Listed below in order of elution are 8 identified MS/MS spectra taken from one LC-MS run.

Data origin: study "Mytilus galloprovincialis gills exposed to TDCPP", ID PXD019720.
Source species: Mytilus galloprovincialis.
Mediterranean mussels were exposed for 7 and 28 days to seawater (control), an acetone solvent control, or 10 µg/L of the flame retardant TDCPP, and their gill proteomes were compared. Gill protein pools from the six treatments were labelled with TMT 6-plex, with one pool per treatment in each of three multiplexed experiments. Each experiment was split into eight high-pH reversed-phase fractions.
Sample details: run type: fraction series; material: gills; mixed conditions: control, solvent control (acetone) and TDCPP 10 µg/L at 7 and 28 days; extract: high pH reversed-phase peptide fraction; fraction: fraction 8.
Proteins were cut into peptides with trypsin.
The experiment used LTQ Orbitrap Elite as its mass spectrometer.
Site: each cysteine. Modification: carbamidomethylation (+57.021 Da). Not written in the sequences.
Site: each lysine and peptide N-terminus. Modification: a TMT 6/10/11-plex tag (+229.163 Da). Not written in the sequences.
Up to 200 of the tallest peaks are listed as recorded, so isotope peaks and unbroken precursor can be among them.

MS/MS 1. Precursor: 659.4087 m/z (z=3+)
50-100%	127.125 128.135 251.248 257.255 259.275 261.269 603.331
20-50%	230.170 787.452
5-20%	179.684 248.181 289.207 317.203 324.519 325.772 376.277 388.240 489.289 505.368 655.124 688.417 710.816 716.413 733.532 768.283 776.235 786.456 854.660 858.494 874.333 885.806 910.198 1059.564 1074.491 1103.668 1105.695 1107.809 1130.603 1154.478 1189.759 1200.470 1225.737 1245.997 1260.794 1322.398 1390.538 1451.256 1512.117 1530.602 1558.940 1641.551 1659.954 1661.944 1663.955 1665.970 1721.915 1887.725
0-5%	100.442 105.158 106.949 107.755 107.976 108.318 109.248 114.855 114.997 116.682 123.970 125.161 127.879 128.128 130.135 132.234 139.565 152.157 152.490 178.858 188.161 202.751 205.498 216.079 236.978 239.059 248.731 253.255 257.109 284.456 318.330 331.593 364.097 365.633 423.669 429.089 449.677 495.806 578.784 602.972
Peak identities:
| m/z | ion |
|---|---|
| 128.135 | tag reporter |
| 127.125 | tag reporter |
| 603.331 | b(4) |
| 230.170 | cleaved tag |
| 787.452 | b(6) |
| 376.277 | y(1) |
| 716.413 | b(5) |
| 1189.759 | y(7) |
| 1059.564 | b(9) |
| 317.203 | b(1) |
| 1260.794 | y(8) |
| 858.494 | b(7) |
| 733.532 | y(2) |
| 1130.603 | b(10) |
| 388.240 | b(2) |
| 688.417 | a(5) |
| 289.207 | a(1) |
| 489.289 | b(3) |
| 130.135 | tag reporter |
| 128.128 | tag reporter |
Top candidate: SATNIAASNALKK (prob. 99%)
Modified residues: only the fixed ones
Calculated monoisotopic mass: 1975.2035 Da
Error: +0.4 ppm
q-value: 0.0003
Protein's organism: Mytilus galloprovincialis
Order taken from the database: S8-N9

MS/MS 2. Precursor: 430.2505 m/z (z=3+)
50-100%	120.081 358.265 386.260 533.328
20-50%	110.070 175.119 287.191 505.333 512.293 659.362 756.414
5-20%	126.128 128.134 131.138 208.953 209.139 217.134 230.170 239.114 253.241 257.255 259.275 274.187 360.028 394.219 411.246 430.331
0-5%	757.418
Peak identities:
| m/z | ion |
|---|---|
| 386.260 | b(2) |
| 533.328 | b(3) |
| 120.081 | F immonium |
| 358.265 | a(2) |
| 659.362 | y(5) |
| 512.293 | y(4) |
| 287.191 | b(1) |
| 756.414 | y(6) |
| 505.333 | a(3) |
| 110.070 | H immonium |
| 175.119 | y(1) |
| 411.246 | y(3) |
| 239.114 | internal TH |
| 274.187 | y(2) |
| 131.138 | tag reporter |
| 230.170 | cleaved tag |
| 394.219 | y(3)-NH3 |
| 126.128 | tag reporter |
| 128.134 | tag reporter |
| 757.418 | y(6) M+1 |
Top candidate: GVFPFTHVR (prob. 99%)
Modified residues: only the fixed ones
Calculated monoisotopic mass: 1287.7291 Da
Error: +0.5 ppm
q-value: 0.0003
Protein's organism: Mytilus galloprovincialis
Order taken from the database: none

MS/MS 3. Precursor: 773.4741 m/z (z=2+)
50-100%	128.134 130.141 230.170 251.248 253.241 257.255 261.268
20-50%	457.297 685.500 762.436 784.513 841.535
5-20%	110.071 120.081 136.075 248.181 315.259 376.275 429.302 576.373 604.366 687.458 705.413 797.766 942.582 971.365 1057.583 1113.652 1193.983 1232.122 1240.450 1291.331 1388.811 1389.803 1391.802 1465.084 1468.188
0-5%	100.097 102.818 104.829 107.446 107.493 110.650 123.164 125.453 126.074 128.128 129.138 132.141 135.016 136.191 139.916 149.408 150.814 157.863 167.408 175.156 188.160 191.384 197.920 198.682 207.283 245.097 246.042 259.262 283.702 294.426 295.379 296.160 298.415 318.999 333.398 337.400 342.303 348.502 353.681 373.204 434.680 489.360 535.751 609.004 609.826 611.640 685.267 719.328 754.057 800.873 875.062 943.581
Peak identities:
| m/z | ion |
|---|---|
| 130.141 | tag reporter |
| 230.170 | cleaved tag |
| 128.134 | tag reporter |
| 784.513 | y(5) |
| 841.535 | y(6) |
| 457.297 | b(2) |
| 762.436 | b(5) |
| 376.275 | y(1) |
| 942.582 | y(7) |
| 705.413 | b(4) |
| 604.366 | b(3) |
| 576.373 | a(3) |
| 315.259 | a(1) |
| 429.302 | a(2) |
| 1057.583 | b(8) |
| 120.081 | F immonium |
| 687.458 | y(4) |
| 489.360 | y(2) |
| 296.160 | internal PPT |
| 128.128 | tag reporter |
| 943.581 | y(7) M+1 |
| 129.138 | tag reporter |
Top candidate: LNFTGPPTIK (prob. 99%)
Modified residues: only the fixed ones
Calculated monoisotopic mass: 1544.9332 Da
Error: +0.3 ppm
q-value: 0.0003
Protein's organism: Mytilus galloprovincialis
Order taken from the database: L1-N2, P7-T8

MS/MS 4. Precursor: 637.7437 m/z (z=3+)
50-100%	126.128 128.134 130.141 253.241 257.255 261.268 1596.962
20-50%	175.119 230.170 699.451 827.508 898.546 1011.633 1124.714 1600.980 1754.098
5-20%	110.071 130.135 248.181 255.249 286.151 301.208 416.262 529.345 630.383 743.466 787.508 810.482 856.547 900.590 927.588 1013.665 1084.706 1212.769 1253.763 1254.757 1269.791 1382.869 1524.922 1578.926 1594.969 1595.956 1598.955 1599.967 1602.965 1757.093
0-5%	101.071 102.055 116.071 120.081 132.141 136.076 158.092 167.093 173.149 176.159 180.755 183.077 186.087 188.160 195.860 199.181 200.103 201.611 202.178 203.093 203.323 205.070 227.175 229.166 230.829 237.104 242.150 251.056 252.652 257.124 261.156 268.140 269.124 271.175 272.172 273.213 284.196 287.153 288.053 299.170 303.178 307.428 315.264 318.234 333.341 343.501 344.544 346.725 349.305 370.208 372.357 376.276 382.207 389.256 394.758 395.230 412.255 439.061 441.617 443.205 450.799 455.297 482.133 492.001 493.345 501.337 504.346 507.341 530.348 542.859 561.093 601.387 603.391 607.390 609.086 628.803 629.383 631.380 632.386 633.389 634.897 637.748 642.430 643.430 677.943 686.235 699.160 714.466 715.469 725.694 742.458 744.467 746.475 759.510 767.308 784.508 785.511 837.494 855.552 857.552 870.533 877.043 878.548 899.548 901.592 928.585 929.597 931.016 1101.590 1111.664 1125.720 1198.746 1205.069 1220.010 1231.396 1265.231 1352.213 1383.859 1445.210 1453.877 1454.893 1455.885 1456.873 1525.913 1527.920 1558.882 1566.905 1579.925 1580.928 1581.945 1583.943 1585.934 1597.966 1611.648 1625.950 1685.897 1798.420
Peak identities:
| m/z | ion |
|---|---|
| 130.141 | tag reporter |
| 128.134 | tag reporter |
| 126.128 | tag reporter |
| 898.546 | y(8) |
| 230.170 | cleaved tag |
| 1011.633 | y(9) |
| 175.119 | y(1) |
| 699.451 | y(6) |
| 827.508 | y(7) |
| 1124.714 | y(10) |
| 1269.791 | b(8) |
| 286.151 | y(2)-NH3 |
| 787.508 | b(3) |
| 1382.869 | b(9) |
| 1253.763 | y(11) |
| 529.345 | y(4) |
| 1212.769 | b(7) |
| 416.262 | y(3) |
| 1084.706 | b(6) |
| 1254.757 | y(11) M+1 |
| 900.590 | b(4) |
| 301.208 | b(1) |
| 810.482 | y(7)-NH3 |
| 130.135 | tag reporter |
| 101.071 | Q immonium |
| 642.430 | y(5) |
| 303.178 | y(2) |
| 273.213 | a(1) |
| 450.799 | b(4)++ |
| 284.196 | internal GLL |
| 299.170 | internal QGL |
| 257.124 | internal AQG |
| 158.092 | y(1)-NH3 |
| 370.208 | internal LAQG |
| 507.341 | b(5)++ |
| 102.055 | E immonium |
| 759.510 | a(3) |
| 542.859 | b(6)++ |
| 1125.720 | y(10) M+1 |
| 412.255 | internal QGLL |
| 643.430 | y(5) M+1 |
| 899.548 | y(8) M+1 |
| 530.348 | y(4) M+1 |
| 901.592 | b(4) M+1 |
| 287.153 | y(2)-NH3 M+1 |
Top candidate: AKELLAQGLLLQR (prob. 99%)
Modified residues: only the fixed ones
Calculated monoisotopic mass: 1910.2083 Da
Error: +0.5 ppm
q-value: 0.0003
Protein's organism: Mytilus galloprovincialis
Order taken from the database: none

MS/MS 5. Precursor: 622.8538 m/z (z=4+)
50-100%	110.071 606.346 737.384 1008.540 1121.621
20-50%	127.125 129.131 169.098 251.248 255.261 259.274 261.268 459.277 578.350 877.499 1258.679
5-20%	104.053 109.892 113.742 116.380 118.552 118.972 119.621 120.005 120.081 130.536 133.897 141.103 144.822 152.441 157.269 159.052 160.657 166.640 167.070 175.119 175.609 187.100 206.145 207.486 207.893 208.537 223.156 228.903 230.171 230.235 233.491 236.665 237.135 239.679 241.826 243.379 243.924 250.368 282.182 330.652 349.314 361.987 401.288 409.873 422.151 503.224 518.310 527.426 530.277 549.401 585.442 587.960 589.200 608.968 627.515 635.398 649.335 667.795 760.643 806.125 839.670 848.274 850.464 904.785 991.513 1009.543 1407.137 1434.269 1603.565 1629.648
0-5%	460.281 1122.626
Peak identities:
| m/z | ion |
|---|---|
| 606.346 | b(4) |
| 737.384 | b(5) |
| 1008.540 | y(8) |
| 110.071 | H immonium |
| 1121.621 | y(9) |
| 459.277 | b(3) |
| 169.098 | internal PA |
| 578.350 | a(4) |
| 1258.679 | y(10) |
| 877.499 | y(7) |
| 127.125 | tag reporter |
| 129.131 | tag reporter |
| 635.398 | y(5) |
| 850.464 | b(6) |
| 282.182 | internal LPA |
| 104.053 | M immonium |
| 120.081 | F immonium |
| 230.171 | cleaved tag |
| 991.513 | y(8)-NH3 |
| 141.103 | internal PA-CO |
| 518.310 | internal PAIVH |
| 401.288 | y(3) |
| 175.119 | y(1) |
| 237.135 | internal VH |
| 1009.543 | y(8) M+1 |
| 460.281 | b(3) M+1 |
| 1122.626 | y(9) M+1 |
Top candidate: TAGFMLPAIVHIMNQPHLLR (prob. 99%)
Modified residues: only the fixed ones
Calculated monoisotopic mass: 2487.3810 Da
Error: +2.1 ppm
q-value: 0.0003
Order taken from the database: T1-G3, P7-V10, N14-Q15, P16-H17

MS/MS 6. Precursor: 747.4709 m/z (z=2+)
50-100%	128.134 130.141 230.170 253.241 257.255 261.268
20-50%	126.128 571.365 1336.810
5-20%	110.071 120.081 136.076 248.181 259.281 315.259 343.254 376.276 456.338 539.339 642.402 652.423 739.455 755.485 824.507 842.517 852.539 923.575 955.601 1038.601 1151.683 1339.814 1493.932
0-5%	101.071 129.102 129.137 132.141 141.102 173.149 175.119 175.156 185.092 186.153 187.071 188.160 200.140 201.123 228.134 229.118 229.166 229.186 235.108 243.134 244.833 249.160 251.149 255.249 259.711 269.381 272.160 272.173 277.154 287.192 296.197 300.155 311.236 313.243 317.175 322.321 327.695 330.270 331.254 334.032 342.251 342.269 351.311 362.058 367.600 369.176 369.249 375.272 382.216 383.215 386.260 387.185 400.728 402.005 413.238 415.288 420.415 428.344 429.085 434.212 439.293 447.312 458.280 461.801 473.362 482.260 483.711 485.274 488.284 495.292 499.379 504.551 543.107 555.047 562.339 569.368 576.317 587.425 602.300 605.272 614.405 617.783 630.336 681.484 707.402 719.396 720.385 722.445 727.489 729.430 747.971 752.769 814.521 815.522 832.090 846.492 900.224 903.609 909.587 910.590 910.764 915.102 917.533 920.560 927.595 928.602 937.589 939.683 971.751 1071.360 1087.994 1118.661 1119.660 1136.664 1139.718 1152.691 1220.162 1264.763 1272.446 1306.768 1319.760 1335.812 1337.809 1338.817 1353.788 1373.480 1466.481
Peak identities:
| m/z | ion |
|---|---|
| 130.141 | tag reporter |
| 230.170 | cleaved tag |
| 128.134 | tag reporter |
| 126.128 | tag reporter |
| 571.365 | b(3) |
| 642.402 | b(4) |
| 343.254 | b(1) |
| 315.259 | a(1) |
| 739.455 | y(4) |
| 755.485 | b(5) |
| 376.276 | y(1) |
| 842.517 | b(6) |
| 539.339 | y(2) |
| 1493.932 | prec |
| 923.575 | y(6) |
| 652.423 | y(3) |
| 1038.601 | y(7) |
| 1151.683 | y(8) |
| 955.601 | b(7) |
| 136.076 | Y immonium |
| 824.507 | b(6)-H2O |
| 852.539 | y(5) |
| 456.338 | b(2) |
| 937.589 | b(7)-H2O |
| 727.489 | a(5) |
| 300.155 | internal LDA |
| 1118.661 | b(8) |
| 129.137 | tag reporter |
| 814.521 | a(6) |
| 428.344 | a(2) |
| 614.405 | a(4) |
| 272.160 | internal ALS |
| 387.185 | internal DALS |
| 815.522 | a(6) M+1 |
| 413.238 | internal LDAL |
| 1119.660 | b(8) M+1 |
| 1152.691 | y(8) M+1 |
Top candidate: LLDALSLYK (prob. 99%)
Modified residues: only the fixed ones
Calculated monoisotopic mass: 1492.9271 Da
Error: +0.1 ppm
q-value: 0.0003
Protein's organism: Mytilus galloprovincialis
Order taken from the database: none

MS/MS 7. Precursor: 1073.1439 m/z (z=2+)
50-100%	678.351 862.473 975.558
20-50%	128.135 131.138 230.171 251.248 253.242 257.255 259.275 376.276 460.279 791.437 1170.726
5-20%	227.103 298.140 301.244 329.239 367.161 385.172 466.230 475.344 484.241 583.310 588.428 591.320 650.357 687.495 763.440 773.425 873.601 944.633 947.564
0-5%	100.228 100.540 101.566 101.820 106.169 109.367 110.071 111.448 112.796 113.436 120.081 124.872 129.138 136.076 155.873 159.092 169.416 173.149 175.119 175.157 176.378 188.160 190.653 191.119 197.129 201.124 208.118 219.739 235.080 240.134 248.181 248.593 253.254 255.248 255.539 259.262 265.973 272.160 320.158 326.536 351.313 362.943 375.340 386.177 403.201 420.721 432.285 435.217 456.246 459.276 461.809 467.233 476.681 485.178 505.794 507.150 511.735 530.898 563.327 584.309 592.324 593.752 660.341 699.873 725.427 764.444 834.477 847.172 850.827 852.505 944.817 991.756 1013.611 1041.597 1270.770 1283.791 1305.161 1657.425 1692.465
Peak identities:
| m/z | ion |
|---|---|
| 862.473 | b(6) |
| 975.558 | b(7) |
| 678.351 | b(4) |
| 1170.726 | y(9) |
| 791.437 | b(5) |
| 131.138 | tag reporter |
| 230.171 | cleaved tag |
| 128.135 | tag reporter |
| 460.279 | b(2) |
| 376.276 | y(1) |
| 329.239 | b(1) |
| 588.428 | y(3) |
| 591.320 | b(3) |
| 301.244 | a(1) |
| 763.440 | a(5) |
| 475.344 | y(2) |
| 687.495 | y(4) |
| 298.140 | internal PEA |
| 385.172 | internal PEAS |
| 583.310 | internal PEASVV |
| 947.564 | a(7) |
| 227.103 | internal PE |
| 773.425 | b(5)-H2O |
| 650.357 | a(4) |
| 944.633 | y(7) |
| 484.241 | internal PEASV |
| 873.601 | y(6) |
| 834.477 | a(6) |
| 660.341 | b(4)-H2O |
| 563.327 | a(3) |
| 432.285 | a(2) |
| 403.201 | internal MSIA |
| 272.160 | internal SIA |
| 201.124 | internal SI |
| 584.309 | internal PEASVV M+1 |
| 129.138 | tag reporter |
| 764.444 | a(5) M+1 |
| 386.177 | internal PEAS M+1 |
| 592.324 | b(3) M+1 |
Top candidate: VMMSIAIPEASVVLVK (prob. 99%)
Modified residues: only the fixed ones
Calculated monoisotopic mass: 2144.2719 Da
Error: +0.7 ppm
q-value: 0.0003
Order taken from the database: P8-E9, S11-V12

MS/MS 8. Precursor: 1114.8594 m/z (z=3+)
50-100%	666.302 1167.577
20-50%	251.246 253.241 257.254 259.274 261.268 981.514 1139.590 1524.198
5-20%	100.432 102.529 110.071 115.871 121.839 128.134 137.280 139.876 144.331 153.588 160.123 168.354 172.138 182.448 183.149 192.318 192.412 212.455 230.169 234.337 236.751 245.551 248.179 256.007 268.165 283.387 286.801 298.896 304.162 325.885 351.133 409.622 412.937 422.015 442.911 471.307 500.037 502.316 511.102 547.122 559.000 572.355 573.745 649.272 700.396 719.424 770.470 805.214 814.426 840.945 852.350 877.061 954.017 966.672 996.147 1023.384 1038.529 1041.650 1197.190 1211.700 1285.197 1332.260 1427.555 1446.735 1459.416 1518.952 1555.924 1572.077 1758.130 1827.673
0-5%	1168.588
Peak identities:
| m/z | ion |
|---|---|
| 666.302 | y(5) |
| 1167.577 | b(8) |
| 981.514 | b(6) |
| 572.355 | b(3) |
| 1038.529 | b(7) |
| 852.350 | y(7) |
| 1446.735 | b(11)-H2O |
| 719.424 | b(4) |
| 230.169 | cleaved tag |
| 110.071 | H immonium |
| 128.134 | tag reporter |
| 649.272 | y(5)-NH3 |
| 471.307 | b(2) |
| 268.165 | internal PLG |
| 1168.588 | b(8) M+1 |
Top candidate: IQTFFDGEPLSPLGICHMSMADPFCSR (prob. 90%)
Modified residues: only the fixed ones
Calculated monoisotopic mass: 3341.5544 Da
Error: +0.6 ppm
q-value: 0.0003
Protein's organism: Mytilus galloprovincialis
Order taken from the database: I1-Q2, F5-D6, P9-M20, A21-D22, P23-R27